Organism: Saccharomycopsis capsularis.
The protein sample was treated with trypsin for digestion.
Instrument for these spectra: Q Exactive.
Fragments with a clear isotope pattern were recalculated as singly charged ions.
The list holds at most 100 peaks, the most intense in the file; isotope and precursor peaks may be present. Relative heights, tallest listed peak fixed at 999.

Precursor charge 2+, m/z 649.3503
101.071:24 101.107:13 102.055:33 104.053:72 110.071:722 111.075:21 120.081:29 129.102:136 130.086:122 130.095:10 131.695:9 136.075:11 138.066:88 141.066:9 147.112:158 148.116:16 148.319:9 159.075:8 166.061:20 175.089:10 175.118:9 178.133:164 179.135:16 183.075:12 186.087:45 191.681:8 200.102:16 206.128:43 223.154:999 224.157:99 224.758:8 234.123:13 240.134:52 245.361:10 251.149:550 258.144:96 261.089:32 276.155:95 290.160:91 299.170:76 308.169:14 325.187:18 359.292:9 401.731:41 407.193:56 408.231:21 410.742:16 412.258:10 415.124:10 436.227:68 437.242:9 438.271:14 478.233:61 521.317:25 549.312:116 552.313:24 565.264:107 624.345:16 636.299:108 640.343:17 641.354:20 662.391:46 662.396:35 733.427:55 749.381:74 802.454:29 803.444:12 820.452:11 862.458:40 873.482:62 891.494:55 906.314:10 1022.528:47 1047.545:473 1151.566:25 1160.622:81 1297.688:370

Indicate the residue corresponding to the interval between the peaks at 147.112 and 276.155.
The difference is 129.043, which corresponds to glutamate (E), residue mass 129.043.

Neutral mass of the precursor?
1296.686 Da = 2 × (m/z − 1.00728).

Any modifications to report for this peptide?
No, nothing to report.

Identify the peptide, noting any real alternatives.
HIGQLLASAMEK [very strong]

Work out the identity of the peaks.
[(101.07, "immonium Q"), (101.11, "immonium K"), (102.06, "immonium E"), (104.05, "immonium M"), (110.07, "immonium H"), (111.08, "immonium H 13C"), (129.10, "y1-H2O"), (130.09, "y1-NH3"), (141.07, "AS-H2O internal"), (147.11, "y1"), (148.12, "y1 13C"), (159.08, "AS internal"), (186.09, "GQ internal"), (223.15, "a2"), (224.16, "a2 13C"), (251.15, "b2"), (258.14, "y2-H2O"), (261.09, "ME internal"), (276.16, "y2"), (290.16, "b3-H2O"), (299.17, "IGQ internal"), (308.17, "b3"), (401.73, "b8-H2O 2+"), (407.19, "y3"), (408.23, "a4"), (410.74, "b8 2+"), (436.23, "b4"), (437.24, "b9-H2O 2+"), (478.23, "y4"), (521.32, "a5"), (549.31, "b5"), (565.26, "y5"), (636.30, "y6"), (640.34, "precursor-H2O 2+"), (662.40, "b6"), (733.43, "b7"), (749.38, "y7"), (802.45, "b8-H2O"), (803.44, "b8-NH3"), (820.45, "b8"), (862.46, "y8"), (873.48, "b9-H2O"), (891.49, "b9"), (1022.53, "b10"), (1047.55, "y10"), (1151.57, "b11"), (1160.62, "y11"), (1297.69, "precursor")]

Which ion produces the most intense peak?
m/z: 223.154 | Ion: a2 | Description: the first 2 residues (HI), charge 1+, minus CO

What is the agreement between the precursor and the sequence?
Expected m/z 649.3503; deviation 0.0 ppm.

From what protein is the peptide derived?
Chaperone ATPase (DASC09_038760, A0AAV5QPB2, Saccharomycopsis crataegensis), residues 178 to 189.